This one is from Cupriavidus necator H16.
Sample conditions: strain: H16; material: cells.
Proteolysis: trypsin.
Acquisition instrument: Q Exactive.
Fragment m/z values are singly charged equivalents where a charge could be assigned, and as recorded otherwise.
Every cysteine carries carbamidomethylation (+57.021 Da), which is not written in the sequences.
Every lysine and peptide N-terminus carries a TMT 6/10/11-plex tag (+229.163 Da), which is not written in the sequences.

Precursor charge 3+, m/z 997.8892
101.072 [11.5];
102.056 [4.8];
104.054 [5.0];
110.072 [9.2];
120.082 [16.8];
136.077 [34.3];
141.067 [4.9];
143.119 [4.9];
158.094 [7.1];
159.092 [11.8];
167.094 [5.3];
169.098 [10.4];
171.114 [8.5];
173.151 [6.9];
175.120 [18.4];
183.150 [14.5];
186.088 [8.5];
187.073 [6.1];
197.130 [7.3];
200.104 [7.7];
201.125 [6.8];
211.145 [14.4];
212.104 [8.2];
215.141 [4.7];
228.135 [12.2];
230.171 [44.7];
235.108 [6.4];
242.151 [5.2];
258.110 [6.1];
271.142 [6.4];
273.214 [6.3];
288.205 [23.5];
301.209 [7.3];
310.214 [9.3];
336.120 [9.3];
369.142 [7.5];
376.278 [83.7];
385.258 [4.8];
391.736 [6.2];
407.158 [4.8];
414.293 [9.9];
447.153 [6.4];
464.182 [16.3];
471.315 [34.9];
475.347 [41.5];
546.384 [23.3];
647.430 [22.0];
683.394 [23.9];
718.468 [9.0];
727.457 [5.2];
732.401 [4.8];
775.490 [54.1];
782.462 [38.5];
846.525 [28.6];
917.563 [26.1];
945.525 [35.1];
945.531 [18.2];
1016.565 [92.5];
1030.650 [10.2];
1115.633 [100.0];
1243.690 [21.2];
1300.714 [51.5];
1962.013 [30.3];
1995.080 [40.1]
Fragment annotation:
y1 376.278
y2 475.347
y3 546.384
y4 647.430
y5 718.468
y6 775.490
y7 846.525
y8 917.563
y9 1030.650
b2 471.315
b4 683.394
b5 782.462
b6 945.525
b7 1016.565
b8 1115.633
b9 1243.690
b10 1300.714
b16 1962.013
int. AV-CO 143.119
int. QG-CO 158.094
int. AV 171.114
int. QG 186.088
int. DA 187.073
int. AQ 200.104
int. VQ 228.135
int. YA 235.108
int. QL 242.151
int. DAA 258.110
int. AAQ 271.142
int. GYD 336.120
int. GYDA 407.158
int. QGYD 464.182
imm. Q 101.072
imm. Y 136.077
whole tag 230.171
Best match: LQPDVYAVQGYDAAQLLAAGATAVK
How sure: 0.99
Alternative assignments: -
Modifications: only the fixed ones
Chemical formula: C130[13C]8H221N31[15N]2O40
Share of listed intensity explained: 76%
Backbone bonds with an ion: 17 of 24
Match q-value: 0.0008